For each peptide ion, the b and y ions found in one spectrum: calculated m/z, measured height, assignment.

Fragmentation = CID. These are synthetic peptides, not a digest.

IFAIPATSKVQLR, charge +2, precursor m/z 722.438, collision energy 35
[261.160, 130] [b2] / [332.197, 300] [b3] / [416.262, 20] [y3] /
[445.281, 50] [b4] / [500.301, 280] [y9^2+] / [515.330, 30] [y4] /
[556.843, 70] [y10^2+] / [592.362, 50] [y11^2+] / [643.425, 20] [y5] /
[665.896, 20] [y12^2+] / [714.419, 80] [b7] / [730.457, 30] [y6] /
[831.505, 30] [y7] / [902.542, 20] [y8] / [999.595, 1000] [y9] /
[1028.614, 10] [b10] / [1112.679, 10] [y10] / [1183.716, 30] [y11]

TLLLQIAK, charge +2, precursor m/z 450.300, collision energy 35
[147.113, 10] [y1] / [215.139, 320] [b2] / [218.150, 20] [y2] /
[328.223, 100] [b3] / [331.234, 20] [y3] / [343.234, 30] [y6^2+] /
[441.307, 80] [b4] / [459.293, 60] [y4] / [572.377, 250] [y5] /
[682.450, 20] [b6] / [685.461, 1000] [y6] / [753.487, 30] [b7]

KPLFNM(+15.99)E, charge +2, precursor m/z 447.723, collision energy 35
[148.060, 340] [y1] / [226.155, 630] [b2] / [295.096, 390] [y2] /
[300.679, 30] [b5^2+] / [339.239, 530] [b3] / [374.197, 700] [b6^2+] /
[409.139, 940] [y3] / [486.307, 1000] [b4] / [556.207, 480] [y4] /
[600.350, 500] [b5] / [669.291, 560] [y5] / [747.386, 920] [b6] /
[766.344, 70] [y6]

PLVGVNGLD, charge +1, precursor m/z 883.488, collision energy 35
[310.213, 140] [b3] / [367.234, 350] [b4] / [418.193, 90] [y4] /
[466.302, 710] [b5] / [517.262, 60] [y5] / [574.283, 350] [y6] /
[580.345, 510] [b6] / [637.367, 180] [b7] / [673.352, 680] [y7] /
[750.451, 1000] [b8] / [786.436, 60] [y8]

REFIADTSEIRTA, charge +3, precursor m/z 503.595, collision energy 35
[191.103, 60] [y2] / [217.113, 20] [b3^2+] / [273.655, 20] [b4^2+] /
[286.151, 50] [b2] / [295.169, 30] [y5^2+] / [309.174, 50] [b5^2+] /
[338.685, 150] [y6^2+] / [347.204, 260] [y3] / [366.687, 30] [b6^2+] /
[389.209, 80] [y7^2+] / [417.211, 460] [b7^2+] / [433.219, 70] [b3] /
[446.722, 60] [y8^2+] / [460.288, 920] [y4] / [482.241, 50] [y9^2+] /
[525.249, 1000] [b9^2+] / [546.303, 230] [b4] / [581.791, 190] [b10^2+] /
[589.330, 450] [y5] / [617.341, 330] [b5] / [659.841, 360] [b11^2+] /
[676.362, 210] [y6] / [710.365, 220] [b12^2+] / [732.367, 130] [b6] /
[777.410, 30] [y7] / [833.415, 120] [b7] / [892.437, 10] [y8] /
[920.447, 40] [b8] / [1049.490, 40] [b9]

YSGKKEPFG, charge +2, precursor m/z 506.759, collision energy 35
[218.613, 20] [b4^2+] / [223.108, 270] [y2] / [251.103, 140] [b2] /
[282.661, 10] [b5^2+] / [289.153, 10] [y5^2+] / [320.160, 260] [y3] /
[353.200, 50] [y6^2+] / [381.711, 540] [y7^2+] / [395.708, 40] [b7^2+] /
[425.227, 1000] [y8^2+] / [436.219, 60] [b4] / [449.203, 50] [y4] /
[469.243, 560] [b8^2+] / [564.314, 50] [b5] / [577.298, 190] [y5] /
[693.357, 280] [b6] / [705.393, 80] [y6] / [762.414, 480] [y7] /
[790.409, 30] [b7] / [849.446, 130] [y8]

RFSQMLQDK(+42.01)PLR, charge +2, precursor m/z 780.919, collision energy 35
[304.177, 30] [b2] / [385.256, 30] [y3] / [555.361, 880] [y4] /
[650.308, 30] [b5] / [670.388, 20] [y5] / [763.392, 120] [b6] /
[798.447, 20] [y6] / [891.451, 40] [b7] / [911.531, 20] [y7] /
[1006.477, 1000] [b8] / [1042.571, 20] [y8] / [1176.583, 110] [b9] /
[1257.662, 20] [y10] / [1386.720, 50] [b11] / [1404.730, 40] [y11]

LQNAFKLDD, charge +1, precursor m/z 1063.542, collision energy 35
[356.193, 100] [b3] / [427.230, 300] [b4] / [490.251, 800] [y4] /
[574.298, 950] [b5] / [637.319, 600] [y5] / [702.393, 600] [b6] /
[708.356, 250] [y6] / [815.477, 1000] [b7] / [822.399, 350] [y7] /
[930.504, 800] [b8]

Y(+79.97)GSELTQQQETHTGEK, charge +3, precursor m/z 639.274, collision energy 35
[301.058, 630] [b2] / [333.177, 20] [y3] / [336.669, 20] [y6^2+] /
[388.090, 150] [b3] / [401.190, 20] [y7^2+] / [434.225, 40] [y4] /
[465.220, 30] [y8^2+] / [517.133, 60] [b4] / [529.249, 60] [y9^2+] /
[571.283, 40] [y5] / [593.278, 160] [y10^2+] / [630.217, 360] [b5] /
[643.802, 140] [y11^2+] / [672.331, 50] [y6] / [700.344, 1000] [y12^2+] /
[731.265, 30] [b6] / [764.866, 730] [y13^2+] / [792.322, 10] [b13^2+] /
[801.374, 70] [y7] / [808.382, 650] [y14^2+] / [836.892, 250] [y15^2+] /
[859.323, 20] [b7] / [885.354, 40] [b15^2+] / [929.432, 40] [y8] /
[987.382, 10] [b8] / [1057.491, 40] [y9]

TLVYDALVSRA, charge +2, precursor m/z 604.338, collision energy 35
[215.139, 111] [b2] / [246.156, 74] [y2] / [314.207, 93] [b3] /
[333.188, 185] [y3] / [432.257, 185] [y4] / [477.271, 37] [b4] /
[497.272, 37] [y9^2+] / [545.341, 130] [y5] / [559.814, 1000] [b10^2+] /
[592.298, 37] [b5] / [616.378, 74] [y6] / [663.335, 37] [b6] /
[731.405, 130] [y7] / [776.419, 93] [b7] / [875.487, 167] [b8] /
[894.468, 352] [y8] / [962.519, 93] [b9] / [993.536, 315] [y9]